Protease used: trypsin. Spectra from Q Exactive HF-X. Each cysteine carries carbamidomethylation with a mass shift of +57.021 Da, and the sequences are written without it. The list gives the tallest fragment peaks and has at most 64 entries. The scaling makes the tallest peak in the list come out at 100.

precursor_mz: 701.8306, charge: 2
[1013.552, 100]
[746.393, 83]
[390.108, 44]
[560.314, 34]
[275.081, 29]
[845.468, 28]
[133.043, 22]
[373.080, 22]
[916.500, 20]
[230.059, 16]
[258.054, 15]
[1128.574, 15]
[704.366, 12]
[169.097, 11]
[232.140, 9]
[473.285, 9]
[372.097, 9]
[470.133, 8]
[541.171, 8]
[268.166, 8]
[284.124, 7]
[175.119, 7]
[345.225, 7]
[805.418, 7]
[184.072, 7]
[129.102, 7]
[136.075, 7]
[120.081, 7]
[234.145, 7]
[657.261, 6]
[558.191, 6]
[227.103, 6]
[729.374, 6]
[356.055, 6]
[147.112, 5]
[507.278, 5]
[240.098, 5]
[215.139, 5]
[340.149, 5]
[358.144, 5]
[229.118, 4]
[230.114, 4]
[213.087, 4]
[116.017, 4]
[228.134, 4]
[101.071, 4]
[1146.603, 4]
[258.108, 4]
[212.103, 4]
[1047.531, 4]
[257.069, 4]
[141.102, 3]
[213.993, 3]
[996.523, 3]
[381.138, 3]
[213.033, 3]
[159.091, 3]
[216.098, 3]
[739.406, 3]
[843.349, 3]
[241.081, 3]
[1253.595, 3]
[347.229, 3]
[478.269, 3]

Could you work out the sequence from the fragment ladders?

Since the precursor at m/z 701.8306 has charge 2+, its neutral mass is 1401.647 Da.

Reading the y ions from the C-terminus, with water plus a proton (19.018) as the start:
y1 175.119: +156.101 = R
y2 232.140: +57.021 = G
y3 345.225: +113.085 = L/I
y4 473.285: +128.060 = Q
y5 560.314: +87.029 = S
y6 746.393: +186.079 = W
y7 845.468: +99.075 = V
y8 916.500: +71.032 = A
y9 1013.552: +97.052 = P
y10 1128.574: +115.022 = D
Subtract the last y ion from the whole peptide (MH+): 274.08 = a gap consistent with C(+57.02) + N

b series, read from the N-terminus, starting from a proton (1.007):
b2 275.081: +274.074 = a gap consistent with C(+57.02) + N
b3 390.108: +115.027 = D
b 657.261: +267.153 = a gap (residues unknown)
b 843.349: +186.088 = W

The steps fix [274.074 Da]DPAVWSQLGR, where a mass stands for residues that they leave open. L stands for leucine or isoleucine, which have the same mass.

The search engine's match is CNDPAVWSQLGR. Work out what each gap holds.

- C(+57.02)N: calculated 274.074, observed 274.074
Calculated mass 1401.646 Da; observed 1401.647 Da.

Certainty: 99%
Peaks accounted for:
  1013.552 y9
  746.393 y6
  390.108 b3
  560.314 y5
  275.081 b2
  845.468 y7
  133.043 a1
  373.080 b3-NH3
  916.500 y8
  258.054 b2-NH3
  1128.574 y10
  169.097 int. PA
  232.140 y2
  473.285 y4
  372.097 b3-H2O
  470.133 b4-NH3
  541.171 b5-NH3
  268.166 int. PAV
  284.124 int. DPA
  175.119 y1
  345.225 y3
  657.261 b6
  729.374 y6-NH3
  507.278 y9 2+
  213.087 int. DP
  101.071 Q immonium
  257.069 b2-H2O
  141.102 int. PA-CO
  996.523 y9-NH3
  159.091 W immonium
  216.098 int. SQ
  843.349 b7